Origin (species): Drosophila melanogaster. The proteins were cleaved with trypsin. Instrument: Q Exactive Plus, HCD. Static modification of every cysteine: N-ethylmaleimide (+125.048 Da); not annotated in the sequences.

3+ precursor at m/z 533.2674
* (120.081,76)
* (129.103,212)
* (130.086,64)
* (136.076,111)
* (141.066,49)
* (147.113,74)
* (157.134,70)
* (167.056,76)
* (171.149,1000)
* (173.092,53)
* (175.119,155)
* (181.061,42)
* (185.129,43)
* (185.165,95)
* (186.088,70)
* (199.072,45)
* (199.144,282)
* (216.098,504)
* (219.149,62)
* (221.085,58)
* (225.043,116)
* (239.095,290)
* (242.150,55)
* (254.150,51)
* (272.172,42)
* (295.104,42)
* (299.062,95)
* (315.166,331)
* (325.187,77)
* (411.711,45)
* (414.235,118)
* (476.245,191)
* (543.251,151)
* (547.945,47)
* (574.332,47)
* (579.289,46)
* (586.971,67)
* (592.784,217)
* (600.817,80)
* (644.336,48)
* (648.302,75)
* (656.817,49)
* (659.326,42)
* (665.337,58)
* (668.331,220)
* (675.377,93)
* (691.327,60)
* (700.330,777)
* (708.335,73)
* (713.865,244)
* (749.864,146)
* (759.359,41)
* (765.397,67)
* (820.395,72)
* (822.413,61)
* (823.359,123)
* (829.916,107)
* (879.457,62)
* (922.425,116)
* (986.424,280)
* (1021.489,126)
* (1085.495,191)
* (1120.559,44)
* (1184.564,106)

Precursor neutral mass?
Result 1596.780 Da; calc: (m/z − 1.00728) × 3.

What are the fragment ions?
147.113 → y1
579.289 → y4
708.335 → y5
823.359 → y6
986.424 → y7
1085.495 → y8
543.251 → y8^2+
1184.564 → y9
592.784 → y9^2+
656.817 → y10^2+
700.330 → y11^2+
749.864 → y12^2+
199.144 → b2
414.235 → b4
129.103 → y1-H2O
130.086 → y1-NH3
644.336 → y5-CH4SO
759.359 → y6-CH4SO
922.425 → y7-CH4SO
1021.489 → y8-CH4SO
1120.559 → y9-CH4SO
648.302 → y10-NH3^2+
668.331 → y11-CH4SO^2+
691.327 → y11-H2O^2+
171.149 → a2
216.098 → SQ internal
315.166 → VSQ internal
136.076 → Y immonium

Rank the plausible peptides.
* VVSQVVYDEEM[+15.9949]RK - almost certain